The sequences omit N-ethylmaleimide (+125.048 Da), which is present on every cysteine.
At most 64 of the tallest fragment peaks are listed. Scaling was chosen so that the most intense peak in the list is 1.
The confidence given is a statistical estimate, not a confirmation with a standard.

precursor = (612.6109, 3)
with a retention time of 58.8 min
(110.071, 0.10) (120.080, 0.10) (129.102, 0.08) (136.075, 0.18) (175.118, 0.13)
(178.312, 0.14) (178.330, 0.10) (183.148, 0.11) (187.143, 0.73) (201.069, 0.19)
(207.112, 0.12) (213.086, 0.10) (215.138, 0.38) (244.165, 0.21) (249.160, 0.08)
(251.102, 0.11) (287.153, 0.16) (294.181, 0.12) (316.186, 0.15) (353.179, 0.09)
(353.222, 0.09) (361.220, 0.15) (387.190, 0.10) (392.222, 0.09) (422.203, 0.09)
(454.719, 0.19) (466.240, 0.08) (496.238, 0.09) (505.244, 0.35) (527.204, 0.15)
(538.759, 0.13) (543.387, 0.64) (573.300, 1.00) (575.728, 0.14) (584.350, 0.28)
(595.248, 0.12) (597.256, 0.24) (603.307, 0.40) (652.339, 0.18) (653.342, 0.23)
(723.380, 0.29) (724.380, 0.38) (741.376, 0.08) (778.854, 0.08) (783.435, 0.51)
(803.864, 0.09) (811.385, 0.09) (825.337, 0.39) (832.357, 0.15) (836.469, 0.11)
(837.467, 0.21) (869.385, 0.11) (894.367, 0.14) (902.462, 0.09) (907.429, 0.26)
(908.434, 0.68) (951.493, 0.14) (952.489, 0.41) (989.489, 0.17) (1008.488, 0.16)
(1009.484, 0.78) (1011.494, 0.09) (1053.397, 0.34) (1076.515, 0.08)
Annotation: 175.118 y1, 361.220 y3, 573.300 y5, 287.153 y5++, 783.435 y7, 392.222 y7++, 1011.494 y8, 825.337 b7, 1053.397 b8, 527.204 b8++, 575.728 b9++, 595.248 b5-H2O
Candidate sequences:
- ERPDDPDCPLPDVSR [90%]
PTMs: only the fixed ones
Elemental formula: C76H118N22O29S
Theoretical neutral mass: 1834.8156 Da
Share of listed intensity explained: 23%
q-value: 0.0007
Taxon: Rhodotorula toruloides
Measured neutral mass: 1834.811 Da

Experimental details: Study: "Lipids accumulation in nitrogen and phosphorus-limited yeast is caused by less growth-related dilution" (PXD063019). Species listed for the study: Yarrowia lipolytica and Rhodotorula toruloides. Digestion enzyme: trypsin. Ion dissociation was performed by HCD.